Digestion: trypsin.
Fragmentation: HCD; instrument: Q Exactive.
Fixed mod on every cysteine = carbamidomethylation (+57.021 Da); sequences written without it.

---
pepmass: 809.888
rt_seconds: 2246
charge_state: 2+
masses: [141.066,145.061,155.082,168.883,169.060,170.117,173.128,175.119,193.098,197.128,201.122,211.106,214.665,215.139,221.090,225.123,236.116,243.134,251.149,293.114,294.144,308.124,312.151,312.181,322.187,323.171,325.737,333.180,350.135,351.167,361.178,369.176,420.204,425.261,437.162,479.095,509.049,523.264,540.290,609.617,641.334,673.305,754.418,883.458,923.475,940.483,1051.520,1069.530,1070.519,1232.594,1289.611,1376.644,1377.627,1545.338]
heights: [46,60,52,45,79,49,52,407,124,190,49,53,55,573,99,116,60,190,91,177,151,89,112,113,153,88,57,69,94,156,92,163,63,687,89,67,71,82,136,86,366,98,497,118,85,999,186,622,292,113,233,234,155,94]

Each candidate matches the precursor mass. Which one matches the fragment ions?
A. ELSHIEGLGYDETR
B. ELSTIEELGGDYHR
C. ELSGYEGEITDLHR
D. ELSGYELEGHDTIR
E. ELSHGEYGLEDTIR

C, ELSGYEGEITDLHR.

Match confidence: near certain, 99%
Fragment annotation: 145.06 = SG internal, 173.13 = LS-CO internal, 175.12 = y1, 193.10 = GY-CO internal, 201.12 = LS internal, 215.14 = a2, 221.09 = GY internal, 225.12 = b2-H2O, 243.13 = b2, 251.15 = LH internal, 293.11 = YE internal, 308.12 = SGY internal, 312.15 = b3-H2O, 312.18 = y2, 350.14 = GYE internal, 369.18 = b4-H2O, 425.26 = y3, 523.26 = y4-NH3, 540.29 = y4, 641.33 = y5, 754.42 = y6, 883.46 = y7, 940.48 = y8, 1051.52 = y9-H2O, 1069.53 = y9, 1232.59 = y10, 1289.61 = y11, 1376.64 = y12